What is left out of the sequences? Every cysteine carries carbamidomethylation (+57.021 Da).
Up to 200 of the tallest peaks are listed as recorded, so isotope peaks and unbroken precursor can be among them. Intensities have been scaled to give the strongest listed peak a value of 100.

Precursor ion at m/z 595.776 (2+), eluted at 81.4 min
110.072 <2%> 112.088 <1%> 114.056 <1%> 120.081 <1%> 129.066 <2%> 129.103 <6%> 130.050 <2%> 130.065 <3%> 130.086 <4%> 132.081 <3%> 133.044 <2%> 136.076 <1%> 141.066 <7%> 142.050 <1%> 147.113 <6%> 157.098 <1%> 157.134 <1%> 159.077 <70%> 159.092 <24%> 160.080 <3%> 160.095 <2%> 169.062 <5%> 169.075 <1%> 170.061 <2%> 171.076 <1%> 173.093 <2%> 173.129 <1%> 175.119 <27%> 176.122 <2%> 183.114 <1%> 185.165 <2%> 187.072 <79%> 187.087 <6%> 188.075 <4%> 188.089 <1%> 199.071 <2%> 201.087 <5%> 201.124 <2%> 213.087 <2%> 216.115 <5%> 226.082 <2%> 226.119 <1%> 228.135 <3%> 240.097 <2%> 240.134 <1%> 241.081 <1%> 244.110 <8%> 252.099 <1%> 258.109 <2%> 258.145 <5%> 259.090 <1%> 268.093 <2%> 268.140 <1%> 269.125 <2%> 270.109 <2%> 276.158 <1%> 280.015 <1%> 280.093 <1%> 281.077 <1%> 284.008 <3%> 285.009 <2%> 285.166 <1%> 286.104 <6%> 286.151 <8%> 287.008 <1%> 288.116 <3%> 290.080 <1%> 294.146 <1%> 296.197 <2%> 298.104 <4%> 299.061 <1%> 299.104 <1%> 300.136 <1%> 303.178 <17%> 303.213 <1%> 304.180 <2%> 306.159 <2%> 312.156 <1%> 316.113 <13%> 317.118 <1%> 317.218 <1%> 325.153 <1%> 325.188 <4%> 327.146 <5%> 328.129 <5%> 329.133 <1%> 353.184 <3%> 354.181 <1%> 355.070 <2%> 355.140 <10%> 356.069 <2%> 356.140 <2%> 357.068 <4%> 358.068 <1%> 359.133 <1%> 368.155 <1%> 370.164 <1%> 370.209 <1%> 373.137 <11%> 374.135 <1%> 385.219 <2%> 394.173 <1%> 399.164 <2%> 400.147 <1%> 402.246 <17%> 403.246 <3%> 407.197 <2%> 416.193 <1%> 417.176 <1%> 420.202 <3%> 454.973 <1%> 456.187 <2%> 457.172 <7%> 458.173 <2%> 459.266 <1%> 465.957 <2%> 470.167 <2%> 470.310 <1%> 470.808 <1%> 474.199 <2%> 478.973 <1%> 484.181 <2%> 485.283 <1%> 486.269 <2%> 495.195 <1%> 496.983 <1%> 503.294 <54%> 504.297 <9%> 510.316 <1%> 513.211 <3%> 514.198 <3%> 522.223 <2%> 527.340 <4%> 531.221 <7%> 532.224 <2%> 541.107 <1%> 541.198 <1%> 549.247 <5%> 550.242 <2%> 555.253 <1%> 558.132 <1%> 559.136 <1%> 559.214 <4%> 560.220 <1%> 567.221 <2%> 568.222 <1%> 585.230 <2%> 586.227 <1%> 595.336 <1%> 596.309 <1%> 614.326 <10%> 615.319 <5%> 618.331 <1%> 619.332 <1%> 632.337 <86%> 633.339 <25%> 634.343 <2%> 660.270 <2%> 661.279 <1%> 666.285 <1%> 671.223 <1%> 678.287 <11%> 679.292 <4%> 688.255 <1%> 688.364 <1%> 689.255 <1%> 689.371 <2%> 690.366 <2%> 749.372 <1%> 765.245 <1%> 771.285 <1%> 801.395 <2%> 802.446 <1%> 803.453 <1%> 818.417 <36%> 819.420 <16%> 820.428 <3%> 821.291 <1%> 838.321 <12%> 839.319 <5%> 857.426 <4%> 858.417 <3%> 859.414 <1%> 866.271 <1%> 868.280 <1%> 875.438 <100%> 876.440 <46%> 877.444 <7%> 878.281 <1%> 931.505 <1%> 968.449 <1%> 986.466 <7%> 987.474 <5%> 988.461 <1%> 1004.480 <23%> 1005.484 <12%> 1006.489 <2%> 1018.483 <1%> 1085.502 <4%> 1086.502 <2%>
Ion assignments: 175.119 -> y1 +R, 303.178 -> y2 +Q, 402.246 -> y3 +V, 503.294 -> y4 +T, 632.337 -> y5 +E, 818.417 -> y6 +W, 875.438 -> y7 +G, 1004.480 -> y8 +E, 187.072 -> b2 +DA, 316.113 -> b3 +E, 373.137 -> b4 +G, 559.214 -> b5 +W, 688.255 -> b6 +E, 285.166 -> y2-18, 286.151 -> y2-17, 385.219 -> y3-17, 485.283 -> y4-18, 486.269 -> y4-17, 614.326 -> y5-18, 801.395 -> y6-17, 857.426 -> y7-18, 858.417 -> y7-17, 986.466 -> y8-18, 169.062 -> b2-18, 298.104 -> b3-18, 159.077 -> a2, 288.116 -> a3, 531.221 -> a5, 173.093 -> int(AE-28), 173.129 -> int(TV-28), 183.114 -> int(TV-18), 201.087 -> int(AE), 201.124 -> int(TV), 216.115 -> int(GW-28), 228.135 -> int(VQ), 240.097 -> int(AEG-18), 244.110 -> int(GW), 258.109 -> int(AEG), 399.164 -> int(WET-18), 417.176 -> int(WET), 474.199 -> int(GWET), 112.088 -> R-17 immonium, 159.092 -> W immonium, 160.080 -> a2+i, 160.095 -> W immonium+i, 176.122 -> y1+i, 188.075 -> b2+i, 304.180 -> y2+i, 317.118 -> b3+i, 403.246 -> y3+i, 504.297 -> y4+i, 532.224 -> a5+i, 560.220 -> b5+i, 633.339 -> y5+i, 634.343 -> y5+2i, 689.255 -> b6+i, 819.420 -> y6+i, 820.428 -> y6+2i, 859.414 -> y7-17+i, 876.440 -> y7+i, 877.444 -> y7+2i, 987.474 -> y8-18+i, 1005.484 -> y8+i, 1006.489 -> y8+2i
Best match: DAEGWETVQR
Confidence in the match: high
Mods: none | Molecular formula: C50H75N15O19 | Explained intensity: 75% | Cleavages seen: 8 of 9 | Taxon: Homo sapiens

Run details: Sampled organism(s): Homo sapiens. Conditions of this sample: strain: HEK293T; material: cells; method: Q Exactive, data-dependent MS/MS. Digest: trypsin. The fragmentation method was HCD.